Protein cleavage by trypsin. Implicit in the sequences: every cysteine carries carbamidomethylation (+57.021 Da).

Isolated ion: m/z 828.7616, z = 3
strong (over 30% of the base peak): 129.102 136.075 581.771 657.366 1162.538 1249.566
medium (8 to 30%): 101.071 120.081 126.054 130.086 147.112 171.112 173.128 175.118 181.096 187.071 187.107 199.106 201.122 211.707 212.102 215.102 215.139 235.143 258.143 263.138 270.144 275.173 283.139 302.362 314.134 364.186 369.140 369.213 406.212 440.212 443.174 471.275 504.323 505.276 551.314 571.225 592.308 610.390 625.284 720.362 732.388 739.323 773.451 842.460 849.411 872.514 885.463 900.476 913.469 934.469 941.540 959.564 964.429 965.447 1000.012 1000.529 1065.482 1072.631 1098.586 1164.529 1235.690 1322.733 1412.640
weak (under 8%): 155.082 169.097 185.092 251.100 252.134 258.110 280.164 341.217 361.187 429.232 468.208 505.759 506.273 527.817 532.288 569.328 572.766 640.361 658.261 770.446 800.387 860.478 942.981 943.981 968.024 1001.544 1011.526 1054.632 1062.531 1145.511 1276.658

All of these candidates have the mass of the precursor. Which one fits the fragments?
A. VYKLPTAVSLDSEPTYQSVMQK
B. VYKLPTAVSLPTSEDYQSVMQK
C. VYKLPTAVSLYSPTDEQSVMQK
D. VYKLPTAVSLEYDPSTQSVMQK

The peptide is VYKLPTAVSLYSPTDEQSVMQK (C). b and y ions matched to peaks: 13 for A, 13 for B, 22 for C and 13 for D.

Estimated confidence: firm
Ion assignments:
imm(Q): 101.071
y1-H2O: 129.102
y1-NH3: 130.086
imm(Y): 136.075
y1: 147.112
internal-VS-H2O: 169.097
internal-AV: 171.112
internal-SL-CO: 173.128
internal-PT-H2O: 181.096
internal-SP: 185.092
internal-VS: 187.107
internal-PT: 199.106
internal-SL: 201.122
a2: 235.143
internal-YS: 251.100
internal-PTA-H2O: 252.134
internal-EQ: 258.110
y2-NH3: 258.143
b2: 263.138
internal-PTA: 270.144
y2: 275.173
internal-PTD: 314.134
internal-SLY: 364.186
internal-PTAV: 369.213
y3: 406.212
internal-PTDE: 443.174
b9-H2O²⁺: 471.275
b4: 504.323
y4: 505.276
y4 iso1: 506.273
b10-H2O²⁺: 527.817
internal-PTAVSL: 569.328
internal-PTDEQ: 571.225
y10-H2O²⁺: 572.766
y10²⁺: 581.771
y5: 592.308
y11²⁺: 625.284
internal-PTDEQS: 658.261
y6: 720.362
b7: 773.451
y7: 849.411
b8: 872.514
b9-H2O: 941.540
b9: 959.564
y8: 964.429
y8 iso1: 965.447
b10-H2O: 1054.632
y9: 1065.482
b10: 1072.631
y10-NH3: 1145.511
y10: 1162.538
b11: 1235.690
y11: 1249.566
b12: 1322.733
y12: 1412.640